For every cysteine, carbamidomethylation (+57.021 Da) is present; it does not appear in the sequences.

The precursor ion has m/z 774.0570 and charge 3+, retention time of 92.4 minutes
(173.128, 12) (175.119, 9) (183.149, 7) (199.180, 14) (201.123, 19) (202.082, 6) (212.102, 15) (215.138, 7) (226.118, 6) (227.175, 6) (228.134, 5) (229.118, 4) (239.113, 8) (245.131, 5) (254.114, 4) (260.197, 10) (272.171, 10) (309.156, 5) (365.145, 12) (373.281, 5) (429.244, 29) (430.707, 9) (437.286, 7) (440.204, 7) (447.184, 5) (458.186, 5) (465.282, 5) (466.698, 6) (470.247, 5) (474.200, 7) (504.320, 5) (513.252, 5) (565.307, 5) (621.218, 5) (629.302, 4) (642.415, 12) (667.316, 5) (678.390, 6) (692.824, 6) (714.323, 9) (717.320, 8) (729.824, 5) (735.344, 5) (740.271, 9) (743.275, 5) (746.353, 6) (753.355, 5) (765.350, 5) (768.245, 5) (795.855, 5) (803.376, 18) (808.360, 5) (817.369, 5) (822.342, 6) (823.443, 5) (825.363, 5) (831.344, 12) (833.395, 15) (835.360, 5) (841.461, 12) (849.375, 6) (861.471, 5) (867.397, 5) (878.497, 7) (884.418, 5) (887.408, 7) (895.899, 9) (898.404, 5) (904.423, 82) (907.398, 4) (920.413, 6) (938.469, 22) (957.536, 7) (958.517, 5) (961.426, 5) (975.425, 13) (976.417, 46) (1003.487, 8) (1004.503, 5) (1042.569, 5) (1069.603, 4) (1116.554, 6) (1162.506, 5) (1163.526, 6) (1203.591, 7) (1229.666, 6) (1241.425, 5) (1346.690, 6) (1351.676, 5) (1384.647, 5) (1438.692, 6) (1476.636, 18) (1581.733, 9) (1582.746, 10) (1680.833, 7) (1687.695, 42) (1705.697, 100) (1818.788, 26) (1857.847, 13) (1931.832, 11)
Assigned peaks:
175.119 → y1
470.247 → y4
746.353 → y6
803.376 → y7
904.423 → y8
1003.487 → y9
1203.591 → y11
1680.833 → y16
201.123 → b2
887.408 → y8-NH3
173.128 → a2
Peptide call: SLVEPNVGSSFSLVTGFEGHTR [probable, 90%]
Elemental formula: C102H158N28O34
Monoisotopic mass: 2319.1495 Da
Precursor error: -0.2 ppm
Bonds covered: 9 of 21
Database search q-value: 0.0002
Order taken from the database: S1-L2, V3-N6, V7-F11, S12-L13, F17-E18, G19-T21

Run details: Conditions of this sample: organism: Cuerna striata; material: spermatostyles (pooled from several males); extract: SDS-PAGE gel slice, in-gel tryptic digest; fraction: gel slice 2. The proteins were cleaved with trypsin. Data acquired on Orbitrap Fusion Lumos.